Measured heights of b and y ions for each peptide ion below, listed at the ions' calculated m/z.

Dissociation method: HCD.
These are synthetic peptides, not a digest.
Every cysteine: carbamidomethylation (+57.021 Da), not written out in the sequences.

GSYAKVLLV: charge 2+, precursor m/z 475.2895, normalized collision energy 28
[832.493, 46.0] b8
[805.518, 15.0] y7
[719.409, 100.0] b7
[642.455, 31.0] y6
[606.325, 34.0] b6
[571.418, 16.0] y5
[507.256, 8.0] b5
[443.323, 1.0] y4
[403.263, 7.0] y7^2
[379.161, 13.0] b4
[360.208, 3.0] b7^2
[344.254, 1.0] y3
[308.124, 9.0] b3
[231.170, 34.0] y2
[145.061, 14.0] b2
[118.086, 68.0] y1

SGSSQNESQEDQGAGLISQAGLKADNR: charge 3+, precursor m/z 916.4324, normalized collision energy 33
[1842.930, 1.0] y18
[1713.888, 2.0] y17
[1598.861, 3.0] y16
[1470.802, 11.0] y15
[1413.781, 5.0] y14
[1342.744, 18.0] y13
[1285.722, 5.0] y12
[1172.638, 27.0] y11
[1151.057, 4.0] y22^2
[1094.035, 3.0] y21^2
[1059.554, 68.0] y10
[1034.402, 1.0] b10
[1029.514, 10.0] y20^2
[985.998, 2.0] y19^2
[972.522, 15.0] y9
[921.969, 7.0] y18^2
[905.360, 2.0] b9
[857.448, 8.0] y17^2
[844.464, 34.0] y8
[799.934, 8.0] y16^2
[777.301, 2.0] b8
[773.426, 40.0] y7
[735.905, 10.0] y15^2
[716.405, 8.0] y6
[707.394, 3.0] y14^2
[690.269, 8.0] b7
[671.875, 8.0] y13^2
[643.365, 1.0] y12^2
[603.321, 24.0] y5
[586.823, 8.0] y11^2
[561.226, 4.0] b6
[530.281, 15.0] y10^2
[486.765, 2.0] y9^2
[475.226, 30.0] y4
[447.183, 6.0] b5
[422.735, 6.0] y8^2
[404.189, 12.0] y3
[387.217, 4.0] y7^2
[319.125, 4.0] b4
[302.164, 2.0] y5^2
[289.162, 100.0] y2
[232.093, 13.0] b3
[175.119, 10.0] y1
[145.061, 10.0] b2

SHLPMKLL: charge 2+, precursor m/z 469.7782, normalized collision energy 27
[807.455, 3.0] b7
[714.458, 31.0] y6
[694.370, 11.0] b6
[601.374, 50.0] y5
[566.276, 11.0] b5
[504.321, 2.0] y4
[435.235, 2.0] b4
[426.262, 6.0] y7^2
[404.231, 24.0] b7^2
[373.281, 12.0] y3
[347.689, 3.0] b6^2
[338.182, 69.0] b3
[245.186, 15.0] y2
[225.098, 100.0] b2
[132.102, 8.0] y1

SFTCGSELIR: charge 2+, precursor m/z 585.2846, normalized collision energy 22
[995.450, 3.0] b9
[935.461, 65.0] y8
[882.366, 1.0] b8
[834.414, 41.0] y7
[674.383, 44.0] y6
[617.362, 6.0] y5
[541.769, 8.0] y9^2
[530.330, 4.0] y4
[496.186, 4.0] b4
[468.234, 100.0] y8^2
[417.711, 9.0] y7^2
[401.287, 4.0] y3
[336.155, 17.0] b3
[288.203, 5.0] y2
[235.108, 33.0] b2
[175.119, 8.0] y1